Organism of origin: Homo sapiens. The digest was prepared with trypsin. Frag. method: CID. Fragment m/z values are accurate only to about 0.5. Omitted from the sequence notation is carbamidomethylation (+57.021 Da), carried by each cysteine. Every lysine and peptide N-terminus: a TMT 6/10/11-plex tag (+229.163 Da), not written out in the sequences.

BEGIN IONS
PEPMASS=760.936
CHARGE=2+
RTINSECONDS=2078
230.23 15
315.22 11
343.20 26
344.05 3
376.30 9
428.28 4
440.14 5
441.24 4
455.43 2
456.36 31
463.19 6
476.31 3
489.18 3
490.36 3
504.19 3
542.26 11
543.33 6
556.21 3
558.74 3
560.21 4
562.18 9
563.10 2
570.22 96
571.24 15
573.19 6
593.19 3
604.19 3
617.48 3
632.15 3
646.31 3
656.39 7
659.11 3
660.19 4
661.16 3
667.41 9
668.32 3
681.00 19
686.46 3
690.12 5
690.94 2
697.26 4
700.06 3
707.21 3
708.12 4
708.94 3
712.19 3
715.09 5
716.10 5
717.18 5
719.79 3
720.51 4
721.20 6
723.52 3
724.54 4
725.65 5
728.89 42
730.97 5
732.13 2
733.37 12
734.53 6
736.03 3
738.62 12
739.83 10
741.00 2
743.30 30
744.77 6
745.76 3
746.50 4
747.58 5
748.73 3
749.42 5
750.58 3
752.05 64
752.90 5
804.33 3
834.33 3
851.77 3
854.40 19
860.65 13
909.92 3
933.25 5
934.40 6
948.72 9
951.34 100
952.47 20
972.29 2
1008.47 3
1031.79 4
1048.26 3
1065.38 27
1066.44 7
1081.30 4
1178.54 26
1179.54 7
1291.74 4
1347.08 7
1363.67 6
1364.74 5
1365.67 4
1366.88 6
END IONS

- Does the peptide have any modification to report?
  None.

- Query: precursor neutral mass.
  Applying (m/z − 1.00728) × 2 yields 1519.857 Da.

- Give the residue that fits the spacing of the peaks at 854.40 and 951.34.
  The separation is 96.94, consistent with proline (P) at residue mass 97.05.

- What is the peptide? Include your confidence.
  ILNPPPSPATER (99%)

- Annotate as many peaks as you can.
  315.22 a1
343.20 b1
428.28 a2
456.36 b2
542.26 a3
556.21 y5-NH3
570.22 b3
571.24 b3 M+1
573.19 y5
667.41 b4
668.32 b4 M+1
746.50 b5-H2O
752.05 precursor-H2O++
854.40 y8
934.40 y9-NH3
948.72 b7
951.34 y9
952.47 y9 M+1
1065.38 y10
1066.44 y10 M+1
1178.54 y11
1179.54 y11 M+1